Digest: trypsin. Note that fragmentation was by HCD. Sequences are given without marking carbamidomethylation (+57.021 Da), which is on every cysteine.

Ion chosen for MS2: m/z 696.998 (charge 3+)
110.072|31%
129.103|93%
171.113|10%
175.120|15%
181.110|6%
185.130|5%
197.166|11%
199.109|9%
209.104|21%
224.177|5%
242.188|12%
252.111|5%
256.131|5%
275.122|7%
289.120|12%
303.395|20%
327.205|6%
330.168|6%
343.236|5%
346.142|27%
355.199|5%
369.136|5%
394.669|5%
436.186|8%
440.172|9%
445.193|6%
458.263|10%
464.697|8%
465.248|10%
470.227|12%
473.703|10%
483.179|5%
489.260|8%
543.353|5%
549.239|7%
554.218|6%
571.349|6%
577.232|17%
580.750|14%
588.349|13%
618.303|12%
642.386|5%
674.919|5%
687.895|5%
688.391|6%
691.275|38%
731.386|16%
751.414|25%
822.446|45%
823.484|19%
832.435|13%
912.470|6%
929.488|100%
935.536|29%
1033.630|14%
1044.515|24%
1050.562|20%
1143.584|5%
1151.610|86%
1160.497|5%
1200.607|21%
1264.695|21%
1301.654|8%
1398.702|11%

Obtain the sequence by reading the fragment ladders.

Converting the precursor at m/z 696.998 (3+) to neutral mass gives 2087.972 Da.

y series, read from the C-terminus, beginning at water plus a proton (19.018):
y1 175.120: +156.102 = R
y3 489.260: +314.140 = a gap (could be Q + W, in either order)
y4 618.303: +129.043 = E
y5 731.386: +113.083 = L/I
y6 832.435: +101.049 = T
y7 929.488: +97.053 = P
y8 1044.515: +115.027 = D
y9 1143.584: +99.069 = V
y10 1200.607: +57.023 = G
y11 1301.654: +101.047 = T
y12 1398.702: +97.048 = P
What is left from the last y ion to MH+: 690.28 = a stretch of undetermined residues

b ladder (N-terminus first), start = proton (1.007):
b2 209.104: +208.097 = a gap (could be A + H, in either order)
b3 369.136: +160.032 = C(+57.02)
b4 440.172: +71.036 = A
b5 577.232: +137.060 = H
b6 691.275: +114.043 = N
b? 1160.497: +469.222 = a stretch of undetermined residues

Sequence with mass gaps: {208.097}CAHNPTGVDPTLE{314.140}R. I and L are not distinguished.

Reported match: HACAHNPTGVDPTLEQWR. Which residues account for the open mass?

HA accounts for the 208.097 gap (calc. 208.096).
QW accounts for the 314.140 gap (calc. 314.138).
The peptide's calculated mass is 2087.960 Da.

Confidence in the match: 99%
Annotation:
m/z 110.072: Imm-H
m/z 171.113: int. PT-CO
m/z 175.120: y1
m/z 181.110: a2
m/z 199.109: int. PT
m/z 209.104: b2
m/z 252.111: int. HN
m/z 256.131: int. PTG
m/z 289.120: b5(2+)
m/z 346.142: b6(2+)
m/z 355.199: int. PTGV
m/z 369.136: b3
m/z 394.669: b7(2+)
m/z 436.186: b8-H2O(2+)
m/z 440.172: b4
m/z 445.193: b8(2+)
m/z 464.697: b9-H2O(2+)
m/z 465.248: y7(2+)
m/z 470.227: int. PTGVD
m/z 473.703: b9(2+)
m/z 483.179: int. CAHN
m/z 489.260: y3
m/z 549.239: a5
m/z 577.232: b5
m/z 580.750: b11(2+)
m/z 618.303: y4
m/z 691.275: b6
m/z 731.386: y5
m/z 832.435: y6
m/z 912.470: y7-NH3
m/z 929.488: y7
m/z 1044.515: y8
m/z 1143.584: y9
m/z 1160.497: b11
m/z 1200.607: y10
m/z 1301.654: y11
m/z 1398.702: y12